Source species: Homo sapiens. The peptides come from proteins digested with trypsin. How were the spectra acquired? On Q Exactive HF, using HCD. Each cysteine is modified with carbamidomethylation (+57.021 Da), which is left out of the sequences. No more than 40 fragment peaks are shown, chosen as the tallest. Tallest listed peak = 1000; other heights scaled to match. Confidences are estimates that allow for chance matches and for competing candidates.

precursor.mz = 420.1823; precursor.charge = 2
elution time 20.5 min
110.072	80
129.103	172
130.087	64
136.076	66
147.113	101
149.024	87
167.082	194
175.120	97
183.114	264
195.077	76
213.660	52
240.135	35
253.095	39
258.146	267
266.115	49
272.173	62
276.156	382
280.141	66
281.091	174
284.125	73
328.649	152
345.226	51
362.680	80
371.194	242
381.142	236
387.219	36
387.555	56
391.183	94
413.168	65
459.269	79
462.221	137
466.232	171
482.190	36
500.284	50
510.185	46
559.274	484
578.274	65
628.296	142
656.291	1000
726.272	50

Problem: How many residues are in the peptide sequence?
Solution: Its length is 7 residues.

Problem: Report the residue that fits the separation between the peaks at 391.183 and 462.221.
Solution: The step is 71.038; alanine (A) has residue mass 71.037 and matches it.

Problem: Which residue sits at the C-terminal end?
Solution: K (lysine).

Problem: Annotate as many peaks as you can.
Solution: {"y1 +K": 147.11, "y2 +E": 276.16, "y3 +D": 391.18, "y4 +A": 462.22, "y5 +P": 559.27, "y5(2+)": 280.14, "y6 +S(ph)": 726.27, "b2 +LS(ph)": 281.09, "y1-18": 129.10, "y1-17": 130.09, "y2-18": 258.15, "y6-98": 628.30, "b2-98": 183.11, "b5-98": 466.23, "a2": 253.10, "prec-98(2+)": 371.19, "int. PAD": 284.13, "int. PADE": 413.17}

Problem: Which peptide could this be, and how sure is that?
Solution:
1) LS(ph)PADEK, very high

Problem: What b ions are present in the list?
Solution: b2.